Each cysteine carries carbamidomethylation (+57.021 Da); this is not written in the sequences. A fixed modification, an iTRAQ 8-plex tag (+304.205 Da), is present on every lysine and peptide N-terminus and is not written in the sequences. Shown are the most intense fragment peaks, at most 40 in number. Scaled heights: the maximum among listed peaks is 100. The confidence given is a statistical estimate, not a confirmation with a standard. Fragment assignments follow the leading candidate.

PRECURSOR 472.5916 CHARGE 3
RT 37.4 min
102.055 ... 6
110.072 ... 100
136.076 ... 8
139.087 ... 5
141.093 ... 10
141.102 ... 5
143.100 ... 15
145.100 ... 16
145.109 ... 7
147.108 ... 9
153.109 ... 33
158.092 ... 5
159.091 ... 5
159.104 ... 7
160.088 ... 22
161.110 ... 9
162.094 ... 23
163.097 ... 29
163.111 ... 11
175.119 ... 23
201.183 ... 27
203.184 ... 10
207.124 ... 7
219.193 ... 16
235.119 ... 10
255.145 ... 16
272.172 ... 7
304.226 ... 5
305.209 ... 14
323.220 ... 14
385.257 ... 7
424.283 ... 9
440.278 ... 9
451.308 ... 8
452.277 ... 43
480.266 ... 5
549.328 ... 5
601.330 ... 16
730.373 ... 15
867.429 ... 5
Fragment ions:
Imm-E: 102.055
Imm-H: 110.072
y1-NH3: 158.092
y1: 175.119
int(PH-CO): 207.124
int(PH): 235.119
y2-NH3: 255.145
y2: 272.172
y3: 385.257
a1: 424.283
b1: 452.277
b2: 549.328
y5: 601.330
y6: 730.373
y7: 867.429
Proposed sequence: FPHESELPR, probability 99%
Modifications: only the fixed ones | Chemical formula: C57[13C]7H98N17[15N]O18 | Mass error: +1.3 ppm | Share of listed intensity explained: 46% | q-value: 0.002 | Source protein: Adipocyte enhancer-binding protein 1 (AEBP1, Q8IUX7) | Species: Homo sapiens

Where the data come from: In terms of species, the sample is from Homo sapiens. Recorded for this sample: material: uterosacral ligament connective tissue. Peptides were produced with trypsin as the protease. The instrument used was Q Exactive.